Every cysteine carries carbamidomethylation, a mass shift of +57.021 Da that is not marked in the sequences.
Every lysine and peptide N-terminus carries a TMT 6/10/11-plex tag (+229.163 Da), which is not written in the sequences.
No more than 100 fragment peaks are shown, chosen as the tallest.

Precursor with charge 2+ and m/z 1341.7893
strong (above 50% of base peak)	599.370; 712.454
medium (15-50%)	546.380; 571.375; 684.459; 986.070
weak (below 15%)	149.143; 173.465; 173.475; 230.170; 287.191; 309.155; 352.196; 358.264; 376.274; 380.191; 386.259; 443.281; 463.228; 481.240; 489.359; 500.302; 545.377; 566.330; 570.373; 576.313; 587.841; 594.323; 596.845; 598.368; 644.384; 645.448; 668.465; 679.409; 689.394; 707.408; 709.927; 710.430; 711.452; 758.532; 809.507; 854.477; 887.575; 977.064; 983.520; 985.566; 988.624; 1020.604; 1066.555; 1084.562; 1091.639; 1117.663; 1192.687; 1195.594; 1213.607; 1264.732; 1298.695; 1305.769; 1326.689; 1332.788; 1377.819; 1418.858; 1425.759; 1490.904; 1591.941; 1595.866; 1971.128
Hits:
#1 GVGGVIPPNATLIFETELVGIK: high
Monoisotopic mass: 2681.5773 Da
Share of listed intensity explained: 83%
Bonds covered: 20 of 21
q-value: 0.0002
Taxon: Chaetomium thermophilum
Ions assigned: {"cleaved tag": 230.170, "b1+": 287.191, "internal PPN": 309.155, "a2+": 358.264, "y1+": 376.274, "internal PPNA": 380.191, "b2+": 386.259, "b3+": 443.281, "internal PPNAT": 481.240, "y2+": 489.359, "b4+": 500.302, "y3+": 546.380, "a5+": 571.375, "internal PPNATL": 594.323, "b5+": 599.370, "y4+": 645.448, "a6+": 684.459, "b6+": 712.454, "y5+": 758.532, "b7+": 809.507, "y6+": 887.575, "y16-H2O++": 977.064, "y16++": 986.070, "y7+": 988.624, "b9+": 1020.604, "b10+": 1091.639, "y8+": 1117.663, "b11+": 1192.687, "y9+": 1264.732, "b12+": 1305.769, "precursor-H2O++": 1332.788, "y10+": 1377.819, "b13+": 1418.858, "y11+": 1490.904, "y12+": 1591.941, "y16+": 1971.128}

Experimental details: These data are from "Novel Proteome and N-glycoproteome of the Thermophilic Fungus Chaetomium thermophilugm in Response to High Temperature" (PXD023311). This one is from Thermochaetoides thermophila. Digestion enzyme: trypsin. Spectra were recorded on Q Exactive Plus using HCD fragmentation.